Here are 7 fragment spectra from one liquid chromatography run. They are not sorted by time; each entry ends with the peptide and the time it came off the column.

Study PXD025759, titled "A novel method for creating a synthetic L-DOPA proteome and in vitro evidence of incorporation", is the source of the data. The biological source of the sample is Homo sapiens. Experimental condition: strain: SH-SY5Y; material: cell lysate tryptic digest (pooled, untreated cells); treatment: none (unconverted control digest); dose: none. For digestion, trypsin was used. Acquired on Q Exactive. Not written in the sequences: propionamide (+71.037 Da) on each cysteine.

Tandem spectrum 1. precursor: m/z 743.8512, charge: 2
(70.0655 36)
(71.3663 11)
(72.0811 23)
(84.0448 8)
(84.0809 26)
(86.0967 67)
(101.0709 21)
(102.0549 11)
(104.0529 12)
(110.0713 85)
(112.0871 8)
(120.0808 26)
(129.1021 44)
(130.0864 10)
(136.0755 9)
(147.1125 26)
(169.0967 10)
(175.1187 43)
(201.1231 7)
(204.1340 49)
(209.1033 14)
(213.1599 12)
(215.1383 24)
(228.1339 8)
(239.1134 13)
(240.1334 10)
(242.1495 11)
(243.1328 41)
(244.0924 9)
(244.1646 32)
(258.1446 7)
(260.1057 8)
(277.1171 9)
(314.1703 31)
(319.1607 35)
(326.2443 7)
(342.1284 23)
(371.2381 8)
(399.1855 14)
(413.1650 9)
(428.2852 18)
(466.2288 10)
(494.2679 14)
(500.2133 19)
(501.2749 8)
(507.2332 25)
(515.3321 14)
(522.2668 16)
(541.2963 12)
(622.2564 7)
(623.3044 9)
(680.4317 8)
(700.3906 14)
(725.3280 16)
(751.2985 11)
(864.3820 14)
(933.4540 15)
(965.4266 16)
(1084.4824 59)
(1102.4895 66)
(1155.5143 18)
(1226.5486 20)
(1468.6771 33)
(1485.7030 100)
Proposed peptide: LEAAHTLEDCASR (confident, 99%)
Peaks accounted for: 84.0448 -> imm(E-H2O) | 86.0967 -> imm(L/I) | 102.0549 -> imm(E) | 110.0713 -> imm(H) | 112.0871 -> imm(R-NH3) | 175.1187 -> y1 | 215.1383 -> a2 | 243.1328 -> b2 | 314.1703 -> b3 | 494.2679 -> a5 | 507.2332 -> y4 | 522.2668 -> b5 | 622.2564 -> y5 | 623.3044 -> b6 | 751.2985 -> y6 | 864.3820 -> y7 | 965.4266 -> y8 | 1084.4824 -> y9-H2O | 1102.4895 -> y9 | 1155.5143 -> y10-H2O | 1226.5486 -> y11-H2O
RT: 46.6 min

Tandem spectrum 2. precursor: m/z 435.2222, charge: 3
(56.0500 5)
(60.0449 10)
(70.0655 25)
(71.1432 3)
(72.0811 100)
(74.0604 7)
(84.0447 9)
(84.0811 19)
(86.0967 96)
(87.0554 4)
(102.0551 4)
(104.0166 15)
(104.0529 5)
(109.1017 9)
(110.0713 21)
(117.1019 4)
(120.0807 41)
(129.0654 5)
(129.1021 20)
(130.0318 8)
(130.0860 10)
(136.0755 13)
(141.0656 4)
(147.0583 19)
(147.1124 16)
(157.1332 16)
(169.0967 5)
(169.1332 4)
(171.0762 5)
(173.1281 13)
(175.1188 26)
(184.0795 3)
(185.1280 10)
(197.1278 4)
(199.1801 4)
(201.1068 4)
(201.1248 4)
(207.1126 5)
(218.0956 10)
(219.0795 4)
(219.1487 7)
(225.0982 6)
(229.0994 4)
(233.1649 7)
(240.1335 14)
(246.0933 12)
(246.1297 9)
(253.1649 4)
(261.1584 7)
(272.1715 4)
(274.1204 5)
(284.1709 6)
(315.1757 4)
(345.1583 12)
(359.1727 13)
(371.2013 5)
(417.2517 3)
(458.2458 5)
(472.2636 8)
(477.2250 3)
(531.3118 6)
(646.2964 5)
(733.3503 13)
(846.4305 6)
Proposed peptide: VCALLSCTSHK (confident, 99%)
Peaks accounted for: 60.0449 -> imm(S) | 72.0811 -> imm(V) | 74.0604 -> y1++ | 84.0811 -> imm(K-NH3) | 86.0967 -> imm(L/I) | 110.0713 -> imm(H) | 129.1021 -> y1-H2O | 130.0860 -> y1-NH3 | 147.1124 -> y1 | 157.1332 -> internal AL-CO | 173.1281 -> internal LS-CO | 185.1280 -> internal AL | 201.1248 -> internal LS | 225.0982 -> internal SH | 246.1297 -> a2 | 274.1204 -> b2 | 284.1709 -> y2 | 345.1583 -> b3 | 359.1727 -> internal CAL | 371.2013 -> y3 | 458.2458 -> b4 | 646.2964 -> y5 | 846.4305 -> y7
RT: 47.8 min

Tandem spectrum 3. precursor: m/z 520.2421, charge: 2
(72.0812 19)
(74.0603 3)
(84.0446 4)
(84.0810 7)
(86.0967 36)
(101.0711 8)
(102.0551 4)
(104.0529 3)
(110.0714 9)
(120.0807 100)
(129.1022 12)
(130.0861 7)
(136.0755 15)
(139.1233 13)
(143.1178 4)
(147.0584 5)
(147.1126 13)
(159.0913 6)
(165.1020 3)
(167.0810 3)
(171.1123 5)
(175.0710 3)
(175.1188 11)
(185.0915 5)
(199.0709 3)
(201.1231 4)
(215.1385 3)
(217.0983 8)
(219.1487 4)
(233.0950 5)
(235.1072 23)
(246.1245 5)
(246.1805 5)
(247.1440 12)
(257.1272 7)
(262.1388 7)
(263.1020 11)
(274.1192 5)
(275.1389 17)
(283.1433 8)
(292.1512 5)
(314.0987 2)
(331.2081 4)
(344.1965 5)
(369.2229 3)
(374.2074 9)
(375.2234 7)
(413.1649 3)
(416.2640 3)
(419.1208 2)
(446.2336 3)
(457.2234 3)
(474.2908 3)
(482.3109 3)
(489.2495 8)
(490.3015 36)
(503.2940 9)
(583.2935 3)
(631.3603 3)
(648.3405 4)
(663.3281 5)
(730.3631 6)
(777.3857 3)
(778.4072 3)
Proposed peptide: FDECVLDK (confident, 99%)
Peaks accounted for: 72.0812 -> imm(V) | 84.0446 -> imm(E-H2O) | 84.0810 -> imm(K-NH3) | 86.0967 -> imm(L/I) | 102.0551 -> imm(E) | 120.0807 -> imm(F) | 129.1022 -> y1-H2O | 130.0861 -> y1-NH3 | 147.1126 -> y1 | 235.1072 -> a2 | 246.1245 -> internal CV-CO | 262.1388 -> y2 | 263.1020 -> b2 | 274.1192 -> internal CV | 375.2234 -> y3 | 419.1208 -> internal DEC | 474.2908 -> y4 | 648.3405 -> y5 | 777.3857 -> y6
RT: 55.1 min

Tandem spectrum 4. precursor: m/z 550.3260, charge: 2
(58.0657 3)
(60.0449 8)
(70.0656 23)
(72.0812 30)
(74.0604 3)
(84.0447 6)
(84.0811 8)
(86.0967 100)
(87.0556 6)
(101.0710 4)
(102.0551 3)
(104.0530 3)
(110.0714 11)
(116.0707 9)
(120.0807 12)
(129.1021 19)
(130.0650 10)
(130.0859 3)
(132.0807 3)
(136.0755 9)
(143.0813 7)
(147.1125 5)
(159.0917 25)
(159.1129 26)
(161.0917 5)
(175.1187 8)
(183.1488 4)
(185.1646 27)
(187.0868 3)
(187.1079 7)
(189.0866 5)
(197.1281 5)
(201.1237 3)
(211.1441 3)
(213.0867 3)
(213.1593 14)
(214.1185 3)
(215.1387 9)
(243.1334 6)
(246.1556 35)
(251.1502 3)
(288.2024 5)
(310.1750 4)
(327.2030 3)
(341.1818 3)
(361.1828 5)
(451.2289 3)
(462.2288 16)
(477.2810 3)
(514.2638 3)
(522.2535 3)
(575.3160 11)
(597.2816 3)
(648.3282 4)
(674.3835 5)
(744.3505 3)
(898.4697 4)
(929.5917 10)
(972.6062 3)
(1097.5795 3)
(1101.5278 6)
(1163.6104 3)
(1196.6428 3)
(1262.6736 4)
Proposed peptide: IVNVSLADLR (confident, 99%)
Peaks accounted for: 60.0449 -> imm(S) | 72.0812 -> imm(V) | 86.0967 -> imm(L/I) | 87.0556 -> imm(N) | 175.1187 -> y1 | 185.1646 -> a2 | 213.1593 -> b2 | 288.2024 -> y2 | 310.1750 -> b3-NH3 | 327.2030 -> b3 | 674.3835 -> y6
RT: 76.4 min

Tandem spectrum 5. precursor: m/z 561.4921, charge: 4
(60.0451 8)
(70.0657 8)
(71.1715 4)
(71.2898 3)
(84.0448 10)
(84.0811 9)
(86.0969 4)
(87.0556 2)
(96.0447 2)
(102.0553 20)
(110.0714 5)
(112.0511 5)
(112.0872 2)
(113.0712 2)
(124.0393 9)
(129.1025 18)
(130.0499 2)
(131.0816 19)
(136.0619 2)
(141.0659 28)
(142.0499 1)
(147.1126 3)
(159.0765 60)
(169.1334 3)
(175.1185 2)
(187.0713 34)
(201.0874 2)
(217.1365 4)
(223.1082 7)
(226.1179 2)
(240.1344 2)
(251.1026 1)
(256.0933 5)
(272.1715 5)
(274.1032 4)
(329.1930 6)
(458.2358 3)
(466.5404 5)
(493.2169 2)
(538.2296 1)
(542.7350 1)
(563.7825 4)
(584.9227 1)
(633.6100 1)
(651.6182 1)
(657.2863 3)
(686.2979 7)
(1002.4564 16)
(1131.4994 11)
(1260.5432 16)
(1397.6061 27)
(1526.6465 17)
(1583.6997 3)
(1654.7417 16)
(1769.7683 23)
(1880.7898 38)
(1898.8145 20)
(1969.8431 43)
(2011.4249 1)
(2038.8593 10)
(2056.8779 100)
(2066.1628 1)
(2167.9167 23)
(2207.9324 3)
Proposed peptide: GESAEDKEHEEGRDSEEGPR (confident, 99%)
Peaks accounted for: 60.0451 -> imm(S) | 70.0657 -> imm(P) | 84.0448 -> imm(E-H2O) | 84.0811 -> imm(K-NH3) | 102.0553 -> imm(E) | 110.0714 -> imm(H) | 112.0872 -> imm(R-NH3) | 159.0765 -> a2 | 175.1185 -> y1 | 187.0713 -> b2 | 201.0874 -> internal AE | 256.0933 -> b3-H2O | 272.1715 -> y2 | 274.1032 -> b3 | 329.1930 -> y3 | 458.2358 -> y4 | 466.5404 -> y12+++ | 493.2169 -> y9-NH3++ | 633.6100 -> y16+++ | 657.2863 -> y17+++ | 686.2979 -> y18+++ | 1002.4564 -> y9 | 1131.4994 -> y10 | 1260.5432 -> y11 | 1397.6061 -> y12 | 1526.6465 -> y13 | 1654.7417 -> y14 | 1769.7683 -> y15 | 1880.7898 -> y16-H2O | 1898.8145 -> y16 | 1969.8431 -> y17 | 2038.8593 -> y18-H2O | 2056.8779 -> y18 | 2167.9167 -> y19-H2O
RT: 27.6 min

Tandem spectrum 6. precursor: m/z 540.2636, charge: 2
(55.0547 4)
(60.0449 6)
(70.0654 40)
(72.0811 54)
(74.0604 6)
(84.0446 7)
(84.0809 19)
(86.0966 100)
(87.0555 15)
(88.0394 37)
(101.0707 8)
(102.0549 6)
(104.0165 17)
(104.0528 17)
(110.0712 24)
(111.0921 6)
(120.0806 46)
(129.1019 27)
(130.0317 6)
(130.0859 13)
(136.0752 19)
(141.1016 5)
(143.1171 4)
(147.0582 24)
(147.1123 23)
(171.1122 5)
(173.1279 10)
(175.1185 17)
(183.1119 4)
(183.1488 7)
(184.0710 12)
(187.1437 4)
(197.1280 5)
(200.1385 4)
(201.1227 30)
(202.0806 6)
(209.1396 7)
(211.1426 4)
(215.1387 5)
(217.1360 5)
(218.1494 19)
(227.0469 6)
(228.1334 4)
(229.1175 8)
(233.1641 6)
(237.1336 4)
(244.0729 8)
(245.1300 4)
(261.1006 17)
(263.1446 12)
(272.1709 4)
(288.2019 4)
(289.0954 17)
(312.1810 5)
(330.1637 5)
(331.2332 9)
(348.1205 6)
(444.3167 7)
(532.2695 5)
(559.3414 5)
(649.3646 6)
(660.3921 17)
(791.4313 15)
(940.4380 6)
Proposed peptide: NCMTDLLAK (confident, 99%)
Peaks accounted for: 74.0604 -> imm(T) | 84.0809 -> imm(K-NH3) | 86.0966 -> imm(L/I) | 87.0555 -> a1 | 88.0394 -> imm(D) | 104.0528 -> imm(M) | 129.1019 -> y1-H2O | 130.0859 -> y1-NH3 | 147.1123 -> y1 | 200.1385 -> y2-H2O | 201.1227 -> y2-NH3 | 218.1494 -> y2 | 261.1006 -> a2 | 289.0954 -> b2 | 330.1637 -> internal TDL | 331.2332 -> y3 | 348.1205 -> internal MTD | 444.3167 -> y4 | 559.3414 -> y5 | 660.3921 -> y6 | 791.4313 -> y7
RT: 68.5 min

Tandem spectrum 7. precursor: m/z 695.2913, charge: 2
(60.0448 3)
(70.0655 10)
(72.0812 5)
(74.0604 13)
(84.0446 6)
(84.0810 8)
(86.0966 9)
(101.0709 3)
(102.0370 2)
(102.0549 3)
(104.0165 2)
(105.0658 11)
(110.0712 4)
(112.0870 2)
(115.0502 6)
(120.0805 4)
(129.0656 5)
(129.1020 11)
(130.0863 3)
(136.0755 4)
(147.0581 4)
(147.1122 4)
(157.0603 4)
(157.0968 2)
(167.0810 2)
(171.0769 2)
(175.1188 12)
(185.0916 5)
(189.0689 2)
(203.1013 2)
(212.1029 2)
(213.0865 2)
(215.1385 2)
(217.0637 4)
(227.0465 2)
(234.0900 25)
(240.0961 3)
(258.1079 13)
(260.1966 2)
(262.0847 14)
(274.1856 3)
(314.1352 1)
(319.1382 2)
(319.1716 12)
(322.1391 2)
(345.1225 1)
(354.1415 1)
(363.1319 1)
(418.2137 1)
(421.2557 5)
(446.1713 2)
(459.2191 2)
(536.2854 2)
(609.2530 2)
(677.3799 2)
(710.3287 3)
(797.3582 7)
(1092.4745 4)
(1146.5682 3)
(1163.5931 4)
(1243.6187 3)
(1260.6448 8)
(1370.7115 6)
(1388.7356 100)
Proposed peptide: SCTTESCDFVR (confident, 99%)
Peaks accounted for: 60.0448 -> a1 | 72.0812 -> imm(V) | 74.0604 -> imm(T) | 84.0446 -> imm(E-H2O) | 102.0549 -> imm(E) | 112.0870 -> imm(R-NH3) | 120.0805 -> imm(F) | 175.1188 -> y1 | 234.0900 -> a2 | 262.0847 -> b2 | 274.1856 -> y2 | 345.1225 -> b3-H2O | 363.1319 -> b3 | 421.2557 -> y3 | 446.1713 -> b4-H2O | 536.2854 -> y4 | 710.3287 -> y5 | 797.3582 -> y6
RT: 48.0 min